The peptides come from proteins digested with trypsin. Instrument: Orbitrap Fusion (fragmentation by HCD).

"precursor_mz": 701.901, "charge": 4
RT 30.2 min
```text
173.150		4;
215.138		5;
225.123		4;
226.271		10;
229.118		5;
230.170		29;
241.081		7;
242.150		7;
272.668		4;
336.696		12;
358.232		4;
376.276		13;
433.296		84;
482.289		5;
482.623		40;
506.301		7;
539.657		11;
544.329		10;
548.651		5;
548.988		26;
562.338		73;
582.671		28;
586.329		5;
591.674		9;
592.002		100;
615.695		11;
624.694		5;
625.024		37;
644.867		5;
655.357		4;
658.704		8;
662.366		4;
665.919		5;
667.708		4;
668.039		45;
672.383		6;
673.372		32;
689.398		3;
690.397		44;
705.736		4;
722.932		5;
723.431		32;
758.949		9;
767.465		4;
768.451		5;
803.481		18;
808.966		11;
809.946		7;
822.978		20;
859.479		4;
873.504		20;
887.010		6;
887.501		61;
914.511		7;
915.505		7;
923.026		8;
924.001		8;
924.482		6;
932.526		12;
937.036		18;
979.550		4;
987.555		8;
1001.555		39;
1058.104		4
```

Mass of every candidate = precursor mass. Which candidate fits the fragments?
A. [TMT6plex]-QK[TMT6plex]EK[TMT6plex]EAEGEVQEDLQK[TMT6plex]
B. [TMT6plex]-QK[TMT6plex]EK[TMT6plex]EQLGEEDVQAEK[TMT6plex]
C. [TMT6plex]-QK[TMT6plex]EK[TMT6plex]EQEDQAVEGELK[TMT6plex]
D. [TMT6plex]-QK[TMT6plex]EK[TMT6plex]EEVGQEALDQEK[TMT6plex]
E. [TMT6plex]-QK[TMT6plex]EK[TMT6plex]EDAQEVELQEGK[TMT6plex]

Option E: [TMT6plex]-QK[TMT6plex]EK[TMT6plex]EDAQEVELQEGK[TMT6plex].

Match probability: 99%
Peak annotations: 229.118 (int EV) | 230.170 (intact tag) | 242.150 (int LQ) | 272.668 (y3-H2O++) | 336.696 (y4-H2O++) | 358.232 (b1) | 376.276 (y1) | 433.296 (y2) | 482.623 (b6+++) | 506.301 (b7+++) | 544.329 (y3-H2O) | 548.988 (b8+++) | 562.338 (y3) | 592.002 (b9+++) | 625.024 (b10+++) | 665.919 (b5++) | 668.039 (b11+++) | 672.383 (y4-H2O) | 673.372 (y4-NH3) | 690.397 (y4) | 705.736 (b12+++) | 723.431 (b6++) | 758.949 (b7++) | 803.481 (y5) | 822.978 (b8++) | 887.501 (b9++) | 914.511 (y6-H2O) | 915.505 (y6-NH3) | 932.526 (y6) | 937.036 (b10++) | 1001.555 (b11++) | 1058.104 (b12++)